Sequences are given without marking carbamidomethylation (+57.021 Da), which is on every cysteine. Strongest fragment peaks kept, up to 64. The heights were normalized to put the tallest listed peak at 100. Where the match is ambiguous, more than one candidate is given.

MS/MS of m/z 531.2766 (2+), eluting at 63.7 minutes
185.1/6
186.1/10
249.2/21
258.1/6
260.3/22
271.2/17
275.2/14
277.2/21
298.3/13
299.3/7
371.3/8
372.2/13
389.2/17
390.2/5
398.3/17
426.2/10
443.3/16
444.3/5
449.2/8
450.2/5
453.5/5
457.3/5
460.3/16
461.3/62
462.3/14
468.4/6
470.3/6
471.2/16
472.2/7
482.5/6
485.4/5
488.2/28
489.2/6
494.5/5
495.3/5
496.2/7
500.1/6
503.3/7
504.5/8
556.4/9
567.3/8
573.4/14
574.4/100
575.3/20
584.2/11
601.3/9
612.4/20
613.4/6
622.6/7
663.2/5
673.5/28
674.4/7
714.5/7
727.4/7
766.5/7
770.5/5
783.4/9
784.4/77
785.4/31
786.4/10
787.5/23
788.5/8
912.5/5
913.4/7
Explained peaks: y1+ at 185.1; b2-NH3+ at 258.1; b2+ at 275.2; y2+ at 298.3; b3-H2O+ at 371.3; b3-NH3+ at 372.2; b3+ at 389.2; b3+ iso1 at 390.2; y3-H2O+ at 443.3; a4+ at 460.3; y3+ at 461.3; y3+ iso1 at 462.3; b4-H2O+ at 470.3; b4-NH3+ at 471.2; b4-NH3+ iso1 at 472.2; b4+ at 488.2; b4+ iso1 at 489.2; y4-H2O+ at 556.4; y4+ at 574.4; y4+ iso1 at 575.3; b5-NH3+ at 584.2; b5+ at 601.3; y5+ at 673.5; y5+ iso1 at 674.4; y6-NH3+ at 770.5; y6+ at 787.5; y6+ iso1 at 788.5
What it could be:
  CNNVLYIR(+10.01): 99%
Mods: a heavy SILAC label on R8 | Theoretical neutral mass: 1060.5363 Da | Matched intensity: 53% | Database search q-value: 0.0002 | Source protein: Small nuclear ribonucleoprotein F (SNRPF, P62306) | Position in protein: 66-73 | Taxon: Homo sapiens | Observed mass: 1060.539 Da | Order not fixed by the main ion series: C1-N2

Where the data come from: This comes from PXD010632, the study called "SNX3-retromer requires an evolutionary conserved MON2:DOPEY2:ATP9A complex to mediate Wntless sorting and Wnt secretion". The material is from Homo sapiens. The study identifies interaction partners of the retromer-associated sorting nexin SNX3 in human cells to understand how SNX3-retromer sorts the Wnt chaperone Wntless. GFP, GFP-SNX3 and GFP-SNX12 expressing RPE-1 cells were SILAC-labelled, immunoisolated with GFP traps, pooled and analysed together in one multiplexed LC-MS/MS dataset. Recorded for this sample: strain: RPE-1; material: cell lysate; extract: GFP nanotrap immunoprecipitation; silac channels: GFP (light), GFP-SNX3 (medium), GFP-SNX12 (heavy). Proteolytic enzyme: trypsin. The peptide ions were fragmented by CID; the mass spectrometer was LTQ Orbitrap Velos. Fragment m/z values are accurate only to about 0.5.